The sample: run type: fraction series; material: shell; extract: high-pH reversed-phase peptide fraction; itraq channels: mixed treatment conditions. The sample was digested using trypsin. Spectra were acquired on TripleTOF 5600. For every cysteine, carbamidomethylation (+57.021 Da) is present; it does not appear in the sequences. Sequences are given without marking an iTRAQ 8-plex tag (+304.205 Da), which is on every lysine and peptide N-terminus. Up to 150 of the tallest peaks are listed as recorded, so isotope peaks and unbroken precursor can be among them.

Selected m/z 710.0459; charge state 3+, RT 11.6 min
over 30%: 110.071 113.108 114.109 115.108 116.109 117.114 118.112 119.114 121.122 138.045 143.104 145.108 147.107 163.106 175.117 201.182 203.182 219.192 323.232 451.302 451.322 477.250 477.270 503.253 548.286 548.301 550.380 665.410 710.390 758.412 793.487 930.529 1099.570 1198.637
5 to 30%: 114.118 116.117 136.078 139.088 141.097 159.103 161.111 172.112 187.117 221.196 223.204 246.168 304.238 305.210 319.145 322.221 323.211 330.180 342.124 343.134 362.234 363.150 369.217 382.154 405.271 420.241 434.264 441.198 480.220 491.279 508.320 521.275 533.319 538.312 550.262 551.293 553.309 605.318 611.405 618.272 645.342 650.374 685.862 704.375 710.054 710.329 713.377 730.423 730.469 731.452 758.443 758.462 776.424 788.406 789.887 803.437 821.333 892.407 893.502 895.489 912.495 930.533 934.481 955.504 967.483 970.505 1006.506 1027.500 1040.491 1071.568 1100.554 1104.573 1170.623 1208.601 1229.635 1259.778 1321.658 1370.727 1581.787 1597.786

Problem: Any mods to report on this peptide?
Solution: Negative.

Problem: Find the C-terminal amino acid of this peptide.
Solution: Lysine (K).

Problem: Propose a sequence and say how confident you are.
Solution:
* GDAPLPDEVHQDVK	very high, 99%

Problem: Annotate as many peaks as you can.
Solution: 110.071 imm(H), 113.108 reporter, 114.109 reporter, 114.118 reporter, 115.108 reporter, 116.109 reporter, 116.117 reporter, 117.114 reporter, 118.112 reporter, 119.114 reporter, 121.122 reporter, 362.234 b1, 441.198 internal PDEV, 451.322 y1, 477.270 b2, 480.220 internal VHQD, 548.301 b3, 550.380 y2, 645.342 b4, 665.410 y3, 685.862 y9 2+, 704.375 prec-NH3 3+, 710.054 prec 3+, 710.390 prec 3+ M+1, 758.443 b5, 789.887 b12 2+, 793.487 y4, 930.533 y5, 970.505 b7, 1071.568 a8, 1099.570 b8, 1198.637 b9, 1370.727 y9

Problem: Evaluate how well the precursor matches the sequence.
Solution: The theoretical m/z is 710.0547, which gives an error of -12.3 ppm.